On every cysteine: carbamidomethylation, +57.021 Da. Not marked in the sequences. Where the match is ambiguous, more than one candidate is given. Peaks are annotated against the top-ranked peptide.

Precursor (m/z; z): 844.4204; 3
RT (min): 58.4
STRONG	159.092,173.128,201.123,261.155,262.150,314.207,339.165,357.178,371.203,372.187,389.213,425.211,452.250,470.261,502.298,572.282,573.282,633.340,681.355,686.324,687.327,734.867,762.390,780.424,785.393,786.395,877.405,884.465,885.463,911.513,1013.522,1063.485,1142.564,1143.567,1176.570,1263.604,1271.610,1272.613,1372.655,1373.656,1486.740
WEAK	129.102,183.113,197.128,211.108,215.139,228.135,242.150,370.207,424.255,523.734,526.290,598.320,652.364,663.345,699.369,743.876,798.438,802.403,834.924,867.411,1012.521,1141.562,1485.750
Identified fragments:
y2	261.155
y3	389.213
y4	502.298
y5	633.340
y6	762.390
y7	877.405
y8	1063.485
y9	1176.570
y10	1263.604
y14(2+)	867.411
b3	357.178
b4	470.261
b5	598.320
b6	699.369
b7	798.438
b8	911.513
y1-18	129.102
y3-18	371.203
y3-17	372.187
y8-17(2+)	523.734
y11-18	1373.656
y11-18(2+)	687.327
y19-17(2+)	1143.567
b2-18	211.108
b3-18	339.165
b4-18	452.250
b6-18	681.355
b7-18	780.424
a2	201.123
int. VQ	228.135
int. QL	242.150
int. TVI	314.207
int. QLQ	370.207
imm(W)	159.092
Interpretation: EVQLQTVINN[Deamidated]QSLWDEMLQNK - 0.40; EVQLQTVIN[Deamidated]NQSLWDEMLQNK - 0.40; EVQLQTVINNQ[Deamidated]SLWDEMLQNK - 0.10
Too few site-determining ions to place the modification firmly.
From protein: Thioredoxin domain-containing protein 3 (NME8, Q8N427); Protein positions: 7-27; Organism: Homo sapiens

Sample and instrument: The sample is from Homo sapiens. Proteins were digested with trypsin. Method used for fragmentation: HCD.